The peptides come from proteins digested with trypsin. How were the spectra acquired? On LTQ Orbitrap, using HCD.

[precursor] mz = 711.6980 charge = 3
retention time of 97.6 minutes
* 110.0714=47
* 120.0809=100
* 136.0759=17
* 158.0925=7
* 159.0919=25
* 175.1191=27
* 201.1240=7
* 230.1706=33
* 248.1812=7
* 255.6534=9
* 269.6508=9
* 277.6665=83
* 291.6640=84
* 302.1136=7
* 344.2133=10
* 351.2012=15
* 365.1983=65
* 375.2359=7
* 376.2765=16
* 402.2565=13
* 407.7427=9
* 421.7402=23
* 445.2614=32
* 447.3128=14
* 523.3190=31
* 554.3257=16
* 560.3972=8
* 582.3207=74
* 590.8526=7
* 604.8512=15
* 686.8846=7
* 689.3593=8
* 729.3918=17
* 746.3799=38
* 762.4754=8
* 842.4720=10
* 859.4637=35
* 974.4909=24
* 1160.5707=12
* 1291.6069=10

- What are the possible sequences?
  (+229.16)-NTHFLMWDIGGQESLR
Reliability: confident, 99%
Runners-up: none close

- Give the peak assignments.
  imm F = 120.08; b3++ = 291.66; b3+ = 582.32; b4++ = 365.20; imm H = 110.07; y7+ = 746.38; y8+ = 859.46; intact tag = 230.17; b2+ = 445.26; y1+ = 175.12; imm W = 159.09; y9+ = 974.49; b5++ = 421.74; b4+ = 729.39; a3+ = 554.33; y10+ = 1160.57; b1+ = 344.21; b5+ = 842.47; y11+ = 1291.61; y6+ = 689.36; y1-NH3+ = 158.09; y3+ = 375.24; internal WD = 302.11; internal SL = 201.12

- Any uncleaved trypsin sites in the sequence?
  No missed sites.

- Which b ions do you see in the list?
  b1, b2, b3, b4 and b5.